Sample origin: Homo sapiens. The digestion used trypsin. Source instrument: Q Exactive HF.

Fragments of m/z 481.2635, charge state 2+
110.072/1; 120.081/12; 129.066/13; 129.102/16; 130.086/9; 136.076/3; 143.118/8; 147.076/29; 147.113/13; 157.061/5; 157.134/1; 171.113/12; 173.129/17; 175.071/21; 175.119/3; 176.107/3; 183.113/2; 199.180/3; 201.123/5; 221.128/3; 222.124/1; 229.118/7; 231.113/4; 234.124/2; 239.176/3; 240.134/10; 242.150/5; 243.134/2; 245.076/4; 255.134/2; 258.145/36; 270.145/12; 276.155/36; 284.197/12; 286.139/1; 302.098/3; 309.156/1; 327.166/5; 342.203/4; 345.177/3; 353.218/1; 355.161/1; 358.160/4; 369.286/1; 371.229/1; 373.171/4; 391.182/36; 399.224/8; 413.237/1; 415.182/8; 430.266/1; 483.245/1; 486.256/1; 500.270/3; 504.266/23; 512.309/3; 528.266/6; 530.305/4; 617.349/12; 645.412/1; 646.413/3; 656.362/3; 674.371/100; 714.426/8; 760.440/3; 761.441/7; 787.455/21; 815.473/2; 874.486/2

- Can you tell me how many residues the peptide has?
  9 amino acid residues.

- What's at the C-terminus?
  That is lysine (K).

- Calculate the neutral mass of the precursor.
  Neutral mass: 960.512 Da; formula: (m/z − 1.00728) × 2.

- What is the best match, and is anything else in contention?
  SSIGLIN(+0.98)EK - firm

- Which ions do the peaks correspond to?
  129.102  y_1-H2O
130.086  y_1-NH3
143.118  int(IG-CO)
147.076  a_2
147.113  y_1
157.061  b_2-H2O
171.113  int(IG)
173.129  int(SI-CO)
175.071  b_2
183.113  int(SI-H2O)
201.123  int(SI)
229.118  int(IN(+0.98))
245.076  int(N(+0.98)E)
258.145  y_2-H2O
270.145  b_3-H2O
276.155  y_2
284.197  int(IGL)
327.166  b_4-H2O
342.203  int(LIN(+0.98))
345.177  b_4
358.160  int(IN(+0.98)E)
371.229  int(SIGL)
373.171  y_3-H2O
391.182  y_3
399.224  int(GLIN(+0.98))
486.256  y_4-H2O
504.266  y_4
617.349  y_5
656.362  y_6-H2O
674.371  y_6
787.455  y_7
874.486  y_8

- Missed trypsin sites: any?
  Missed cleavages: none.

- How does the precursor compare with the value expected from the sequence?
  Computed m/z 481.2637, giving -0.3 ppm error.

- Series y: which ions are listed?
  y1, y2, y3, y4, y5, y6, y7 and y8.

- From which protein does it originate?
  BPI fold-containing family B member 1 (BPIFB1, Q8TDL5), residues 319 to 327.